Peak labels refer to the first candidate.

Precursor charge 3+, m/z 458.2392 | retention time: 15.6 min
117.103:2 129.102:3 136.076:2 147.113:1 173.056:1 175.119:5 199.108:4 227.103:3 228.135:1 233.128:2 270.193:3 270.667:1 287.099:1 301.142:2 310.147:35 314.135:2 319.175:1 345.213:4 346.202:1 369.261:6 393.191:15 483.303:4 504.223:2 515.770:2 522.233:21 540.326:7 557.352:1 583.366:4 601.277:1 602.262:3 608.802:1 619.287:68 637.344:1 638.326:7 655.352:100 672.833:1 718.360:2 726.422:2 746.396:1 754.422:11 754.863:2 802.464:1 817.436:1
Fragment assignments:
175.119  y1 +R
393.191  y3 +SM
522.233  y4 +E
619.287  y5 +P
310.147  y5++
718.360  y6 +V
608.802  y11++
270.193  b2 +RI
369.261  b3 +V
483.303  b4 +N
540.326  b5 +G
270.667  b5++
655.352  b6 +D
754.422  b7 +V
504.223  y4-H2O
601.277  y5-H2O
602.262  y5-NH3
301.142  y5-H2O++
637.344  b6-H2O
638.326  b6-NH3
319.175  b6-H2O++
726.422  a7
173.056  internal GD
199.108  internal PE-CO
227.103  internal PE
287.099  internal NGD
314.135  internal PES
Candidates, best first:
1. RIVNGDVPESMR (99%)
Protein: Chaperone protein ClpB (clpB, B2UQD4)
Precursor neutral mass: 1371.696 Da
Residues whose order the peaks leave open: S10-M11

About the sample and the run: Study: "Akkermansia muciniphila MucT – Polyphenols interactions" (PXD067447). The sample was prepared from Akkermansia muciniphila ATCC BAA-835. Recorded for this sample: strain: MucT (ATCC BAA-835); material: cells; medium: basal medium; treatment: vehicle control; time: 21 h. Digestion was done with trypsin. Instrument: Orbitrap Exploris 480, HCD.